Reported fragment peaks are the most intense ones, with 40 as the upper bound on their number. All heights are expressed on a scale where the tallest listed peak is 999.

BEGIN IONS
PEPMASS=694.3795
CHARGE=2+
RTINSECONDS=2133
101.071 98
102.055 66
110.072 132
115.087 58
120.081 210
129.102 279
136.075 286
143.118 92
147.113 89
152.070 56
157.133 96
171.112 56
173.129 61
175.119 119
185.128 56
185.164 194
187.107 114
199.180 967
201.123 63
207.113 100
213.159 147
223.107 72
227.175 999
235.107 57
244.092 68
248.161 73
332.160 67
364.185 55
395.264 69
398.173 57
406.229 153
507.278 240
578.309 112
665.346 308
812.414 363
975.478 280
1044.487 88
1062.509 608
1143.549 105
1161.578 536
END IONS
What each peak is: {"147.113": "y1", "248.161": "y2", "406.229": "y4", "507.278": "y5", "578.309": "y6", "665.346": "y7", "812.414": "y8", "975.478": "y9", "1062.509": "y10", "1161.578": "y11", "227.175": "b2", "129.102": "y1-H2O", "395.264": "b4-H2O", "199.180": "a2", "185.164": "internal LV-CO", "187.107": "internal VS", "207.113": "internal FS-CO", "213.159": "internal LV", "235.107": "internal FS", "398.173": "internal SYF", "120.081": "F immonium", "136.075": "Y immonium"}
Assignment: ILVSYFSATGTTK
Confidence in the match: near certain
Mods: none
Chemical formula: C64H102N14O20
Monoisotopic mass: 1386.7395 Da
Precursor error: +3.6 ppm
Matched intensity: 82%
Bonds covered: 10 of 12
Protein match: Flavodoxin (HMP0721_2385, E6MK49)
Position in protein: 4-16
Neutral mass: 1386.744 Da
Stretches of unproven order: G10-T11

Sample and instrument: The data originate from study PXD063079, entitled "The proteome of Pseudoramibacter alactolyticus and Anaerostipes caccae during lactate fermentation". The study covers Anaerostipes caccae and Pseudoramibacter alactolyticus. Protein cleavage by trypsin. Instrument and fragmentation method: Q Exactive, HCD.